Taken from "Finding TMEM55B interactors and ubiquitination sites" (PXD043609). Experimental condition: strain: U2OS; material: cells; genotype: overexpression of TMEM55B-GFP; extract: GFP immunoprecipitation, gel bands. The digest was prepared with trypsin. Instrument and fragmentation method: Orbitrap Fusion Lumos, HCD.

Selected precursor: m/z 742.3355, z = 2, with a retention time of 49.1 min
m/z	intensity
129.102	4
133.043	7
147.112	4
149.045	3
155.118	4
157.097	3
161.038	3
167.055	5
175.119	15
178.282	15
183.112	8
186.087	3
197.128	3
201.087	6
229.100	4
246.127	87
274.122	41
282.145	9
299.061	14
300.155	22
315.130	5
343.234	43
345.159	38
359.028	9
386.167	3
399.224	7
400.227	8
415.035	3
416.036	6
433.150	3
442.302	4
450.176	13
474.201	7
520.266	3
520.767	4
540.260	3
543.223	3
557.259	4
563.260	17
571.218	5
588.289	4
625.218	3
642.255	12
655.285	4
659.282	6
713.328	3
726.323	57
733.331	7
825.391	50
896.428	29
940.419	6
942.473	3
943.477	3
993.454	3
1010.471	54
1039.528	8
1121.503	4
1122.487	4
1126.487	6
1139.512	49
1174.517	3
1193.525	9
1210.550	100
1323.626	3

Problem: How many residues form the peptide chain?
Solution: It has 12 residues.

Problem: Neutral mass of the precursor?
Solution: 1482.656 Da, obtained as 2 × (m/z − 1.00728).

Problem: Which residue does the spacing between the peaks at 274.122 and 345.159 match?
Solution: The residue matching the gap of 71.037 is alanine (A), residue mass 71.037.

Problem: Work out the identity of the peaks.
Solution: 133.043 a1+, 175.119 y1+, 186.087 int NA, 201.087 int AE, 246.127 a2+, 274.122 b2+, 315.130 int AEN, 345.159 b3+, 386.167 int AENA, 433.150 y3-NH3+, 450.176 y3+, 474.201 b4+, 563.260 y4+, 571.218 b5-NH3+, 642.255 b6-NH3+, 659.282 b6+, 726.323 y5+, 733.331 precursor-H2O++, 825.391 y6+, 896.428 y7+, 1010.471 y8+, 1121.503 y9-H2O+, 1122.487 y9-NH3+, 1139.512 y9+, 1193.525 y10-NH3+, 1210.550 y10+, 1323.626 y11+

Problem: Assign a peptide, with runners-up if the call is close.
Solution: C[Carbamidomethyl]LAENAVYLC[Carbamidomethyl]DR (prob. 99%)

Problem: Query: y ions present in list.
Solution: y1, y3, y4, y5, y6, y7, y8, y9, y10 and y11.

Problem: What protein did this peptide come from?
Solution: Ubiquitin carboxyl-terminal hydrolase 9X (USP9X, Q93008), residues 683 to 694 (shared; other genes: 1).

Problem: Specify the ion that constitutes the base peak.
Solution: Ion y10+ is the peak at m/z 1210.550: the last 10 residues (AENAVYLCDR), charge 1+.